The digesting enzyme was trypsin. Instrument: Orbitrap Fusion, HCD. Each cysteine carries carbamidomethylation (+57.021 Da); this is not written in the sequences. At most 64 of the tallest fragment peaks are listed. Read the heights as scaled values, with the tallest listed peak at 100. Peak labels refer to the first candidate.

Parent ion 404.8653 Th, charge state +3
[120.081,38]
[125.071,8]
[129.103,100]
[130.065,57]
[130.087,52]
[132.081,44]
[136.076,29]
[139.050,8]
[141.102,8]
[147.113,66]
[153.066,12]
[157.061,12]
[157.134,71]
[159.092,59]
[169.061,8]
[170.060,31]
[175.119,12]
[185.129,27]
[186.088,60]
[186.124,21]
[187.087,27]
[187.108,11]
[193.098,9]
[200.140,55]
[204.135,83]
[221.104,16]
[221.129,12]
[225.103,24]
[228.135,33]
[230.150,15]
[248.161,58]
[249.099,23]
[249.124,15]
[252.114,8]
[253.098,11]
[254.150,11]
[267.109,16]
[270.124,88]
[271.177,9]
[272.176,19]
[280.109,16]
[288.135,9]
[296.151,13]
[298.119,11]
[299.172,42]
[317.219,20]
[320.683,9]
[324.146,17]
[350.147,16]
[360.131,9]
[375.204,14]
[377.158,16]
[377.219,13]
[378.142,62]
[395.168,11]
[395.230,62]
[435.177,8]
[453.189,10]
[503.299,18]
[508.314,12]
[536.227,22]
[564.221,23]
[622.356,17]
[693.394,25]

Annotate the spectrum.
y1 +K 147.113 | y2 +G 204.135 | y3 +I 317.219 | y4 +W 503.299 | y5^2 +H 320.683 | y1-H2O 129.103 | y1-NH3 130.087 | y2-H2O 186.124 | y2-NH3 187.108 | b2-H2O 298.119 | a2 288.135 | imm. W 159.092

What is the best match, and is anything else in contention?
EWQEHWIGK
Assignment confidence: confident, 99%
Runners-up: none
Probably mixed in: LANIFTK, charge 2, m/z 403.74; its peaks: b2 185.129 | y2 248.161 | b3 299.172 | y3 395.230 | y4 508.314 | y5 622.356 | y6 693.394